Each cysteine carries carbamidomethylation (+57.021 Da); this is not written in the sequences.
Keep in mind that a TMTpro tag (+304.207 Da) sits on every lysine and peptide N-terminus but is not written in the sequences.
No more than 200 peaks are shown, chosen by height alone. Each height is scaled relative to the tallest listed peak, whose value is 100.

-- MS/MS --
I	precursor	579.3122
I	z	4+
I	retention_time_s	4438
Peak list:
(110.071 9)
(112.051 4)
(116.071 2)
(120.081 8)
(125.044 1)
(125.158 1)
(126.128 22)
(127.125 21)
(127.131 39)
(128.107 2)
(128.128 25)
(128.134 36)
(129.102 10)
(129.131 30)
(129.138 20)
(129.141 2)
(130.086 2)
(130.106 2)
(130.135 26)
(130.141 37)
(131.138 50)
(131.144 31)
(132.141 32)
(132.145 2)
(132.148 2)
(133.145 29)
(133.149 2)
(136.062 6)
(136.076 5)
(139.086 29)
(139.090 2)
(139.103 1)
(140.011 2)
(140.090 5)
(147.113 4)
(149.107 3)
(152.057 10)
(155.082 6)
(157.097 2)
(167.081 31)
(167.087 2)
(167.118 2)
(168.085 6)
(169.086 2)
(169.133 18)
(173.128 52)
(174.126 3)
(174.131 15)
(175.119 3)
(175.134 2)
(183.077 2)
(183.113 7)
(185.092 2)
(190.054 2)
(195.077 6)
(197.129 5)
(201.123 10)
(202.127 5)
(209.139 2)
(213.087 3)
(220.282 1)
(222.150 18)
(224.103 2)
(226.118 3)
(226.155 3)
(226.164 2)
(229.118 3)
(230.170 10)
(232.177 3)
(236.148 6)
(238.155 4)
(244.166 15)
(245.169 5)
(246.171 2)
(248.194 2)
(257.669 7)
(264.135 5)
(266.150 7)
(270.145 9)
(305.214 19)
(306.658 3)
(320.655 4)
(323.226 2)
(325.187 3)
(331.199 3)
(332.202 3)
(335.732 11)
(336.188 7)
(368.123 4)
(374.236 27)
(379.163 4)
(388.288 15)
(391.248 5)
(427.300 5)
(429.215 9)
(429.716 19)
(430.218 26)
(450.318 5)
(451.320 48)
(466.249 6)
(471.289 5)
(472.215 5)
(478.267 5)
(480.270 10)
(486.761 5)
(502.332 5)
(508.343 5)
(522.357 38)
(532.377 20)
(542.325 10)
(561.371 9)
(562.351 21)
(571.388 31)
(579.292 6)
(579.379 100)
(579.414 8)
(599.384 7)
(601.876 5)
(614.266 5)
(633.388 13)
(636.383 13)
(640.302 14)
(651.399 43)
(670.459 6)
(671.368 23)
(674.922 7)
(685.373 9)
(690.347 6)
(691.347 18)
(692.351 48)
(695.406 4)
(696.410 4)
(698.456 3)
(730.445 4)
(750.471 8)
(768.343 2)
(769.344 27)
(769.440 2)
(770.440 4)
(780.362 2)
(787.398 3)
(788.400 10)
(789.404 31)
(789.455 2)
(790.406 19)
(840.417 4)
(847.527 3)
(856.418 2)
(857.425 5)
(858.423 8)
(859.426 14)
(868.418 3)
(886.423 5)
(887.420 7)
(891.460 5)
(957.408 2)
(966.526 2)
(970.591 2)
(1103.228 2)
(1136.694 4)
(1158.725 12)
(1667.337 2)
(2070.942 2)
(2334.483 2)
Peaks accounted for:
m/z 451.320: y1
m/z 226.164: y1²⁺
m/z 522.357: y2
m/z 651.399: y3
m/z 750.471: y4
m/z 847.527: y5
m/z 472.215: b1
m/z 640.302: b3
m/z 769.344: b4
m/z 868.418: b5
m/z 633.388: y3-H2O
m/z 674.922: y7-H3PO4²⁺
m/z 471.289: b2-H3PO4
m/z 542.325: b3-H3PO4
m/z 671.368: b4-H3PO4
m/z 770.440: b5-H3PO4
m/z 601.876: b6-H3PO4²⁺
m/z 685.373: b7-H3PO4²⁺
m/z 840.417: a5
m/z 305.214: tag ion
m/z 126.128: reporter ion
m/z 127.125: reporter ion
m/z 127.131: reporter ion
m/z 128.128: reporter ion
m/z 128.134: reporter ion
m/z 129.131: reporter ion
m/z 129.138: reporter ion
m/z 129.141: reporter ion
m/z 130.135: reporter ion
m/z 130.141: reporter ion
m/z 131.138: reporter ion
m/z 131.144: reporter ion
m/z 132.141: reporter ion
m/z 132.145: reporter ion
m/z 132.148: reporter ion
m/z 133.145: reporter ion
m/z 133.149: reporter ion
Plausible peptides: {"S[Phospho]PAEVKS[Phospho]PVEAK": "very strong, 99%"}
Mods: phosphorylation on S1 and phosphorylation on S7
Elemental formula: C78[13C]21H169N17[15N]6O34P2
Calculated mass: 2313.2204 Da
Intensity explained: 40%
Bond coverage: 9 of 11
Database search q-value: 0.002
Protein: Neurofilament heavy polypeptide (Nefh, P16884)
Residues: 606-617
Residues whose order the peaks leave open: P2-A3, K6-S7

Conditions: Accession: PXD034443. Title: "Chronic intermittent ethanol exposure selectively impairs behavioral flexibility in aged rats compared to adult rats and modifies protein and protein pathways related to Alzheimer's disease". The sample derives from Rattus norvegicus. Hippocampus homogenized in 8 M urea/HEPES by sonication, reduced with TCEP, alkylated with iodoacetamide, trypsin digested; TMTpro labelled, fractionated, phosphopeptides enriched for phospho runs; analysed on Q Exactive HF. Sample conditions: material: hippocampus; time: young adult (8 weeks old at start); extract: phosphopeptide enrichment; tmt mix: ethanol gavage and water gavage rats; fraction: 10. Digestion protease: trypsin. The instrument used was Q Exactive HF.